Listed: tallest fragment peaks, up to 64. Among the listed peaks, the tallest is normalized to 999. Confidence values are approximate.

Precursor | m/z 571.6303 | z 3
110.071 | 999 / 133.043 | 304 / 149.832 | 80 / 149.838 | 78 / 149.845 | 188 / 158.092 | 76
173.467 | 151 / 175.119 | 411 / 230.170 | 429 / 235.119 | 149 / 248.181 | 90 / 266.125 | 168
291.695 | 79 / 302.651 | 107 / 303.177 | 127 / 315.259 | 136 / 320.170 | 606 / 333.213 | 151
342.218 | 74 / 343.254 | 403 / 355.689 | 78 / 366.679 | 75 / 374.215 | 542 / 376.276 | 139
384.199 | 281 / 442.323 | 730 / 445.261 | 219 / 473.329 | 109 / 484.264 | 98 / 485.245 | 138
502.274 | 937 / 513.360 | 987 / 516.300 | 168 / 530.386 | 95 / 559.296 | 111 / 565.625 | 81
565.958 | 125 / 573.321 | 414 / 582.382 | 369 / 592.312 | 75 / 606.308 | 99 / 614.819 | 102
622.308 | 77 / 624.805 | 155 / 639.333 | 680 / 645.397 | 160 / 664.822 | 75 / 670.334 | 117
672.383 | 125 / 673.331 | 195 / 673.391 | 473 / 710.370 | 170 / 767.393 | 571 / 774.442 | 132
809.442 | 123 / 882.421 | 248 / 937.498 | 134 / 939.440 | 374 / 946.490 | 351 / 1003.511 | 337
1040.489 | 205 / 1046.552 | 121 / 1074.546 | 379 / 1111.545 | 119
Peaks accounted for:
175.119: y1 +R
303.177: y2 +Q
374.215: y3 +A
502.274: y4 +Q
639.333: y5 +H
320.170: y5 2+
710.370: y6 +A
355.689: y6 2+
767.393: y7 +G
384.199: y7 2+
882.421: y8 +D
939.440: y9 +G
1040.489: y10 +T
343.254: b1 +[TMT6plex]-I
442.323: b2 +V
513.360: b3 +A
673.391: b4 +C[Carbamidomethyl]
774.442: b5 +T
946.490: b7 +GD
1003.511: b8 +G
1074.546: b9 +A
606.308: b10 2+ +H
670.334: b11 2+ +Q
158.092: y1-NH3
484.264: y4-H2O
485.245: y4-NH3
622.308: y5-NH3
315.259: a1
645.397: a4
1046.552: a9
565.625: prec-H2O 3+
565.958: prec-NH3 3+
266.125: HQ internal
110.071: immonium H
133.043: immonium C(cam)
230.170: whole tag
Interpretation: [TMT6plex]-IVAC[Carbamidomethyl]TGDGAHQAQR
ID confidence: very strong, 99%
Formula: C67[13C]4H118N23[15N]O23S
Calculated mass: 1711.8627 Da
Precursor mass error: +3.7 ppm
Share of listed intensity explained: 75%
Backbone bonds with an ion: 13 of 13
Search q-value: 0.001
Protein match: Alanine--tRNA ligase (ALA1, G0SF58)
Location: 893-906
Organism: Chaetomium thermophilum
Measured neutral mass: 1711.869 Da
Order not shown by the fragments: none

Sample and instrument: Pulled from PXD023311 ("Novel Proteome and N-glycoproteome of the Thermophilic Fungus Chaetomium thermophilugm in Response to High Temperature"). The sample was taken from Thermochaetoides thermophila. Sample conditions: strain: CGMCC 3.17990; material: mycelium; medium: CCM medium; time: 3 days growth; temperature: 30, 50 and 55 °C mixed in one TMT set; fraction: 3. Proteins were digested with trypsin. Which instrument and fragmentation? Q Exactive Plus and HCD.